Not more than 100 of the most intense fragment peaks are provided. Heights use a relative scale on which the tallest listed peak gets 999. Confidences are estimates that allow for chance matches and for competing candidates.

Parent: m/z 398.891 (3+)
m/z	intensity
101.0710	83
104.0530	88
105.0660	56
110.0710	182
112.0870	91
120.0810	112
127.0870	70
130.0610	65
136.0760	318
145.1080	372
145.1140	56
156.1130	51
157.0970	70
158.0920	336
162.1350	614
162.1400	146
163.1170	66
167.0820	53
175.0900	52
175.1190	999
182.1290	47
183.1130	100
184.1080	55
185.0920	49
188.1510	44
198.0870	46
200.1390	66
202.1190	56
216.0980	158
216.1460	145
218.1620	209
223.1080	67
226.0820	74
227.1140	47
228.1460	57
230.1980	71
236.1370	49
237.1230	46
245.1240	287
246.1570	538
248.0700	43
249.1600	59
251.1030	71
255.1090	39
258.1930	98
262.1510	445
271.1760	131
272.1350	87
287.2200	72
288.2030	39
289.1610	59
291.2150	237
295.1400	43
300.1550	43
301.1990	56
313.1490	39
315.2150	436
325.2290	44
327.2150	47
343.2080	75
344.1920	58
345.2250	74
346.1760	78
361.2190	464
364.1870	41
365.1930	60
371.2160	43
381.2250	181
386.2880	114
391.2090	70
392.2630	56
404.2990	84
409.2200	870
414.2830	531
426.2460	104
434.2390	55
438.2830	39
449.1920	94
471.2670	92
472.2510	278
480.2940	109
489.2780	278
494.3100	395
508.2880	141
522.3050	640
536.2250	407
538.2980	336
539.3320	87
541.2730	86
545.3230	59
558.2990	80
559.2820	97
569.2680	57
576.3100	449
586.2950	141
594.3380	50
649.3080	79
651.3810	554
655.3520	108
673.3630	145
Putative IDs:
* [iTRAQ4plex]-TYLPSQVSR, 99%
Mods: an iTRAQ 4-plex tag on the N-terminus
Elemental formula: C50[13C]3H87N14[15N]O16
Calculated monoisotopic mass: 1193.6526 Da
Explained intensity: 53%
Bond coverage: 8 of 8
Protein match: Coatomer subunit beta' (Copb2, O55029)
Species: Mus musculus
Measured neutral mass: 1193.651 Da
Residues the ladder does not order: none
Identified fragments:
175.1190: y1
262.1510: y2
361.2190: y3
489.2780: y4
576.3100: y5
673.3630: y6
246.1570: b1
409.2200: b2
522.3050: b3
158.0920: y1-17
245.1240: y2-17
343.2080: y3-18
344.1920: y3-17
471.2670: y4-18
472.2510: y4-17
236.1370: y4-18(2+)
558.2990: y5-18
559.2820: y5-17
655.3520: y6-18
391.2090: b2-18
218.1620: a1
381.2250: a2
494.3100: a3
157.0970: internal-PS-28
167.0820: internal-PS-18
185.0920: internal-PS
198.0870: internal-SQ-18
216.0980: internal-SQ
295.1400: internal-PSQ-18
313.1490: internal-PSQ
101.0710: immonium Q
112.0870: immonium R-17
136.0760: immonium Y
145.1080: cleaved tag

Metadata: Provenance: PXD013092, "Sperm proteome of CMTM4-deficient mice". The material is from Mus musculus. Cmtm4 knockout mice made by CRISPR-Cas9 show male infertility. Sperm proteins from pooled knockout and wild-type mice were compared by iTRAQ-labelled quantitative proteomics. Cleaved with trypsin. Tandem mass spectra were obtained on Q Exactive.